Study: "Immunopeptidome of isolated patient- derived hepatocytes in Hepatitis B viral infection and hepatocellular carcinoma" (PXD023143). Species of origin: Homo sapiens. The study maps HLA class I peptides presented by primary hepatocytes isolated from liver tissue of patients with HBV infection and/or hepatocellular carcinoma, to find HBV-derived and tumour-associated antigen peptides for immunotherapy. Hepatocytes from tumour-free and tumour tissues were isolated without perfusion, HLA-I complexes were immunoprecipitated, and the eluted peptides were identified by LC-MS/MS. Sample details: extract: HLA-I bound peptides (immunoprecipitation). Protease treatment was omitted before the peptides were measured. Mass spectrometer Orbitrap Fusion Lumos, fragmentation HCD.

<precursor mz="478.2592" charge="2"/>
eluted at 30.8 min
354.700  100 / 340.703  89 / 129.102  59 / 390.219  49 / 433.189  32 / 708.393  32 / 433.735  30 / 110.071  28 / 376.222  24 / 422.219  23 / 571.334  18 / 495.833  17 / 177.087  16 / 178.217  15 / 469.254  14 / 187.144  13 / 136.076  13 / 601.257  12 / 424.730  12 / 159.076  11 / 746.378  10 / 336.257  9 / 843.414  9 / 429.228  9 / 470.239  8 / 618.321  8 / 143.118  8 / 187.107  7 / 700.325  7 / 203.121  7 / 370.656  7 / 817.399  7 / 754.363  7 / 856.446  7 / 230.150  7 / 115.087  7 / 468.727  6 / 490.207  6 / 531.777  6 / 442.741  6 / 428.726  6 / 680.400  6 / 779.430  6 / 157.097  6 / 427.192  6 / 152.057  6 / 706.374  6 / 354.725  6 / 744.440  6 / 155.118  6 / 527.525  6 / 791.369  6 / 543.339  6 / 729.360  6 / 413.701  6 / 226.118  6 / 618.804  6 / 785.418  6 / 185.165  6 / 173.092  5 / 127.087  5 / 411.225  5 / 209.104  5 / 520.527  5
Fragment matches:
mz,ion
177.087,y2
856.446,y8
428.726,y8^2+
571.334,b5
708.393,b6
354.700,b6^2+
779.430,b7
390.219,b7^2+
433.735,b8^2+
159.076,y2-H2O
424.730,b8-H2O^2+
543.339,a5
680.400,a6
469.254,parent-H2O^2+
110.071,Imm-H
Candidate: VPRAFHASA (prob. 95%)
Modifications: none | Elemental formula: C43H66N14O11 | Calculated mass: 954.5035 Da | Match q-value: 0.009 | Protein: Ubiquinone biosynthesis protein COQ9, mitochondrial (COQ9, O75208) | Residues: 33-41 | Organism: Homo sapiens | Neutral mass: 954.504 Da